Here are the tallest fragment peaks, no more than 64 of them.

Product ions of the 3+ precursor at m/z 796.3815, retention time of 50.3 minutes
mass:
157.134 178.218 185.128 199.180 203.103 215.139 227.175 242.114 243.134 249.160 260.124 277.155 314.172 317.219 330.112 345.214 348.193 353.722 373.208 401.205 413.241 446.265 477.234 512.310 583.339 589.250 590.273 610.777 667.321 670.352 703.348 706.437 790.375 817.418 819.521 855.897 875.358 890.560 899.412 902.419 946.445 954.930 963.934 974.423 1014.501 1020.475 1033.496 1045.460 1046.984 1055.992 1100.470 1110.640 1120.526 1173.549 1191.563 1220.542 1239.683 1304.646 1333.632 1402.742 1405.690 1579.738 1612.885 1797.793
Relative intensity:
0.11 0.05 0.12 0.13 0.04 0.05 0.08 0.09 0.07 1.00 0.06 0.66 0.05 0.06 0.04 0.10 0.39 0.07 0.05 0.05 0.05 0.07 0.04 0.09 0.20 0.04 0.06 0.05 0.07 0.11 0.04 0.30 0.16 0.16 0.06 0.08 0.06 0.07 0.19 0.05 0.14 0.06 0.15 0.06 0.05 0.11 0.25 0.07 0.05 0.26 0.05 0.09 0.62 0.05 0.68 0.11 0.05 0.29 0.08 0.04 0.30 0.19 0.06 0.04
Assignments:
- 317.22: y_3 +AVK
- 446.27: y_4 +E
- 670.35: y_6 +SH
- 817.42: y_7 +F
- 1033.50: y_9 +SE
- 1120.53: y_10 +S
- 1191.56: y_11 +A
- 1304.65: y_12 +L
- 1405.69: y_13 +T
- 703.35: y_13²⁺
- 1579.74: y_14 +C[Propionamide]
- 790.38: y_14²⁺
- 855.90: y_15²⁺ +M
- 899.41: y_16²⁺ +S
- 963.93: y_17²⁺ +E
- 1020.48: y_18²⁺ +L
- 1055.99: y_19²⁺ +A
- 277.16: b_2 +YL
- 348.19: b_3 +A
- 1173.55: y_11-H2O
- 954.93: y_17-H2O²⁺
- 1046.98: y_19-H2O²⁺
- 249.16: a_2
- 157.13: int. LA-CO
- 185.13: int. LA
- 215.14: int. TL
- 243.13: int. LE
- 314.17: int. ALE
- 373.21: int. TLAS
- 401.21: int. ALES
Best match: YLALESMC[Propionamide]TLASSEFSHEAVK
Confidence: probable, 90%
PTMs: propionamide on C8; Molecular formula: C104H163N25O35S2; Monoisotopic mass: 2386.1185 Da; Precursor mass error: +1.8 ppm; Intensity explained: 71%; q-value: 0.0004; Order not fixed by the main ion series: Y1-L2, S13-E14, S16-H17, A19-K21

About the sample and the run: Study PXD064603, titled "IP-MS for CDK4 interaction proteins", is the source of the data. Sample source (organism): Homo sapiens. Conditions of this sample: strain: HEK-293T; material: cells; genotype: Flag-CDK4 overexpression; treatment: anti-Flag immunoprecipitation; time: 48 h after transfection; extract: Flag M2-agarose pull-down, SDS-PAGE. Protein cleavage by trypsin. Peptides were fragmented with HCD and the spectra were recorded on Orbitrap Fusion Lumos.